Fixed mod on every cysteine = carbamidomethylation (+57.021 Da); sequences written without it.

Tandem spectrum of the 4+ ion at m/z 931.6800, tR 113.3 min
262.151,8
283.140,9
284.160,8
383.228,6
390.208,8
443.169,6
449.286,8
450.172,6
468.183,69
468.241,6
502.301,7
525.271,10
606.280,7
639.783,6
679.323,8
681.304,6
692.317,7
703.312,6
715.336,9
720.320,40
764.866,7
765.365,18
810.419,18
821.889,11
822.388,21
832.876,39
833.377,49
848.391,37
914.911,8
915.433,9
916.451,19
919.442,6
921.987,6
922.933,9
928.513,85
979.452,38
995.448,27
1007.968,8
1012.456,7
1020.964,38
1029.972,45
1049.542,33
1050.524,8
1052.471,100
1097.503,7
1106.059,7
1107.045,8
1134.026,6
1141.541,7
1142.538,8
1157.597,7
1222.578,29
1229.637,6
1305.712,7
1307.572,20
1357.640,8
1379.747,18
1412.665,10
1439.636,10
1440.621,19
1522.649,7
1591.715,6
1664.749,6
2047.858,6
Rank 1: HSQDPGTHVVSHFVNWETPQGCGLGFQNSEQSR via the M+1 peak 90%
Modified residues: only the fixed ones
Theoretical neutral mass: 3721.6717 Da
Matched intensity: 61%
Protein's organism: Homo sapiens
Neutral mass: 3722.691 Da (M+1 peak)
Stretches of unproven order: H1-D4, P5-F13, W16-E17, P19-Q20, G21-C22, G23-L24, S29-E30, S32-R33
Peaks accounted for:
262.151,8 y2
283.140,9 internal PQG
284.160,8 n/a
383.228,6 n/a
390.208,8 y3
443.169,6 internal PQGC
449.286,8 n/a
450.172,6 b4-H2O
468.183,69 b4
468.241,6 n/a
502.301,7 n/a
525.271,10 n/a
606.280,7 y5
639.783,6 n/a
679.323,8 n/a
681.304,6 n/a
692.317,7 n/a
703.312,6 y6-NH3
715.336,9 b13^2
720.320,40 y6
764.866,7 b14^2
765.365,18 b14^2+i
810.419,18 n/a
821.889,11 b15^2
822.388,21 b15^2+i
832.876,39 y15^2
833.377,49 y15^2+i
848.391,37 y7
914.911,8 n/a
915.433,9 n/a
916.451,19 n/a
919.442,6 n/a
921.987,6 n/a
922.933,9 n/a
928.513,85 n/a
979.452,38 b17^2
995.448,27 y8
1007.968,8 n/a
1012.456,7 n/a
1020.964,38 b18-H2O^2
1029.972,45 b18^2
1049.542,33 n/a
1050.524,8 n/a
1052.471,100 y9
1097.503,7 n/a
1106.059,7 n/a
1107.045,8 n/a
1134.026,6 b20-NH3^2
1141.541,7 n/a
1142.538,8 b20^2
1157.597,7 n/a
1222.578,29 y11
1229.637,6 n/a
1305.712,7 n/a
1307.572,20 n/a
1357.640,8 n/a
1379.747,18 n/a
1412.665,10 n/a
1439.636,10 y13
1440.621,19 n/a
1522.649,7 n/a
1591.715,6 n/a
1664.749,6 y15
2047.858,6 n/a

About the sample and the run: Sample: Homo sapiens. Digested with trypsin. Precursor fragmentation: HCD.